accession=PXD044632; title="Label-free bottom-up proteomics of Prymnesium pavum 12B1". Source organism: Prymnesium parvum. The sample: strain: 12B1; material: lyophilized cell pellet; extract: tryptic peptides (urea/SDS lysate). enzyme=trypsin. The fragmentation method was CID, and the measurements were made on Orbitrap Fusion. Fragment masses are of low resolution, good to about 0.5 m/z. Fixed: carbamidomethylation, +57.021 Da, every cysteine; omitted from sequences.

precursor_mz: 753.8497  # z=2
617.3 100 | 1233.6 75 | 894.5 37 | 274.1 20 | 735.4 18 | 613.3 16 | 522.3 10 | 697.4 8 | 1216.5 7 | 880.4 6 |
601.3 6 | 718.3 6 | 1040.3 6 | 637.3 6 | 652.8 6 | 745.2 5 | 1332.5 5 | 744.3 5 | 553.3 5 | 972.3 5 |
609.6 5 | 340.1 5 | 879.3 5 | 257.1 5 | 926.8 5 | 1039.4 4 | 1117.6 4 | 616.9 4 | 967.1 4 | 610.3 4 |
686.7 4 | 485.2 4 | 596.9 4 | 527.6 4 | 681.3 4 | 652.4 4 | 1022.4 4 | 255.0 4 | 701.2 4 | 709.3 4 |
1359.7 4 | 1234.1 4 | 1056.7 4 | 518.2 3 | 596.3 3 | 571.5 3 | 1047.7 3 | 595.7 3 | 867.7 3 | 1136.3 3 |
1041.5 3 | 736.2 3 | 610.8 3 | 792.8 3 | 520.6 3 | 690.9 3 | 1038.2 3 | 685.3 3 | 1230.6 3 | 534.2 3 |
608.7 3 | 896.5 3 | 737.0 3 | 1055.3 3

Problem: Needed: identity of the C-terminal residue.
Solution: Arginine, symbol R.

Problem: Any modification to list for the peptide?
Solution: Nope.

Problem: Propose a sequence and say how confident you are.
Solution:
#1 ICPNQPTFTGSER (0.99)

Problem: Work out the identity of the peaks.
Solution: y11^2+ 617.3 | y11 1233.6 | y8 894.5 | b2 274.1 | b5 613.3 | y12^2+ 697.4 | y11-NH3 1216.5 | b12 1332.5 | b4 485.2 | y9 1022.4 | b5-NH3 596.3

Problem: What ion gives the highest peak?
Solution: m/z 617.3 is assigned as y11^2+, that is, the last 11 residues (PNQPTFTGSER), charge 2+.

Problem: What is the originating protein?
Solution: Uncharacterized protein (AB1Y20_014840, A0AB34JZN0), residues 107 to 119.